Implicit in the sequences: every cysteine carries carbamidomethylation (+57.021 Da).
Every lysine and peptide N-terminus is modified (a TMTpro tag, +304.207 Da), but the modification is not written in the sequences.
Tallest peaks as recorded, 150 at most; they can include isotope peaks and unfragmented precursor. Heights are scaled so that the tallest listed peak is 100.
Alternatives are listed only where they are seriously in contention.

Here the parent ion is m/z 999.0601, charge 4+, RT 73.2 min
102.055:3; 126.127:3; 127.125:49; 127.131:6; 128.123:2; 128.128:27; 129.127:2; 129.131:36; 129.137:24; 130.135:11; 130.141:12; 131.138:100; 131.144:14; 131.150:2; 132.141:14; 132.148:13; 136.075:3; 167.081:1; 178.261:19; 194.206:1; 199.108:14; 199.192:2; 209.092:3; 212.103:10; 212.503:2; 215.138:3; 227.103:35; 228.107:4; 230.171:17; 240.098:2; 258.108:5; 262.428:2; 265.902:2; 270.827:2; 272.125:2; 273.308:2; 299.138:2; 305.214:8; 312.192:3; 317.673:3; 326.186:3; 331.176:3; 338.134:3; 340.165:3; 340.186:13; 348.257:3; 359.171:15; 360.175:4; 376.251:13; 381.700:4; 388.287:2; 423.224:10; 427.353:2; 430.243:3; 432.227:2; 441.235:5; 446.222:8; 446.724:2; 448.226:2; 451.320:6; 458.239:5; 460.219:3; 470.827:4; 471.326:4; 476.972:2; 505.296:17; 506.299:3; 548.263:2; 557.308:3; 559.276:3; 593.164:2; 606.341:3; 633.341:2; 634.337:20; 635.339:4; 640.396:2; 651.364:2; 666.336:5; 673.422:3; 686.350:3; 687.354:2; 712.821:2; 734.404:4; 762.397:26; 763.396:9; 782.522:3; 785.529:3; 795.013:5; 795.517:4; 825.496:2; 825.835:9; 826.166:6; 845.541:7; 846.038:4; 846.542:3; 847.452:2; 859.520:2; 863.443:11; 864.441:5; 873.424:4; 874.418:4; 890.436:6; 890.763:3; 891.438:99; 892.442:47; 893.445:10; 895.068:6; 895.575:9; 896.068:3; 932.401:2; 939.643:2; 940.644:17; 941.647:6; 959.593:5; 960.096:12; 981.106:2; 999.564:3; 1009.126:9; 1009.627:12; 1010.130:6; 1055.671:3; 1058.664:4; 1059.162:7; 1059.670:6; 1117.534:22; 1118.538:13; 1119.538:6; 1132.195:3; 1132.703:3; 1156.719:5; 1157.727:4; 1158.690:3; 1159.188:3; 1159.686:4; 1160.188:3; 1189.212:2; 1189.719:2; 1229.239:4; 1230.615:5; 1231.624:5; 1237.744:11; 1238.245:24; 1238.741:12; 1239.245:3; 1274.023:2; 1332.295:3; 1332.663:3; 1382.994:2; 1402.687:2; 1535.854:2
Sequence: AEEQEPELTSTPNFVVEVTKTDGKK (prob. 99%)
Calculated monoisotopic mass: 3992.2100 Da
Mass error: +0.3 ppm
Explained intensity: 83%
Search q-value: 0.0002
From protein: Complement component 1 Q subcomponent-binding protein, mitochondrial (C1qbp, Q8R5L1)
Location: 153-177
Organism: Mus musculus
Measured neutral mass: 3992.211 Da
Order not shown by the fragments: P6-E7, T9-T11, G23-K24
Peaks accounted for: imm(E) 102.055; reporter 126.127; reporter 127.125; reporter 127.131; reporter 128.123; reporter 128.128; reporter 129.127; reporter 129.131; reporter 129.137; reporter 130.135; reporter 130.141; reporter 131.138; reporter 131.144; reporter 131.150; reporter 132.141; reporter 132.148; int(TP) 199.108; int(EP-H2O) 209.092; int(PN) 212.103; int(LT) 215.138; int(EP) 227.103; int(EP) M+1 228.107; int(EQ-H2O) 240.098; int(EQ) 258.108; cleaved tag 305.214; int(PEL) 340.186; a1+ 348.257; int(PNF) 359.171; int(PNF) M+1 360.175; b1+ 376.251; int(PELT) 441.235; y1+ 451.320; int(PNFV) 458.239; int(TPNF) 460.219; y3++ 470.827; y3++ M+1 471.326; b2+ 505.296; b2+ M+1 506.299; int(PNFVV) 557.308; a3+ 606.341; b3+ 634.337; b3+ M+1 635.339; int(PNFVVE) 686.350; int(PNFVVE) M+1 687.354; a4+ 734.404; b4+ 762.397; b4+ M+1 763.396; y6++ 795.013; y6++ M+1 795.517; y14+++ 825.496; y7++ 845.541; y7++ M+1 846.038; y7++ M+2 846.542; a5+ 863.443; a5+ M+1 864.441; b5-H2O+ 873.424; b5+ 891.438; b5+ M+1 892.442; b5+ M+2 893.445; y8++ 895.068; y8++ M+1 895.575; y3+ 940.644; y3+ M+1 941.647; y9++ 959.593; y9++ M+1 960.096; y10++ 1009.126; y10++ M+1 1009.627; y10++ M+2 1010.130; y4+ 1055.671; y11++ 1058.664; y11++ M+1 1059.162; y11++ M+2 1059.670; b7+ 1117.534; b7+ M+1 1118.538; b7+ M+2 1119.538; y12++ 1132.195; y12++ M+1 1132.703; y5+ 1156.719; y5+ M+1 1157.727; y13++ 1189.212; y13++ M+1 1189.719; y14-NH3++ 1229.239; b8+ 1230.615; b8+ M+1 1231.624; y14++ 1237.744; y14++ M+1 1238.245; y14++ M+2 1238.741; y14++ M+3 1239.245

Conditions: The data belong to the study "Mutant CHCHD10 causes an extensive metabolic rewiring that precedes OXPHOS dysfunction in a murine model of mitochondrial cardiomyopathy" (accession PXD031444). The biological material was derived from Mus musculus. Experimental condition: material: heart. Protein cleavage by trypsin. Note that the data were acquired on Orbitrap Fusion Lumos with HCD fragmentation.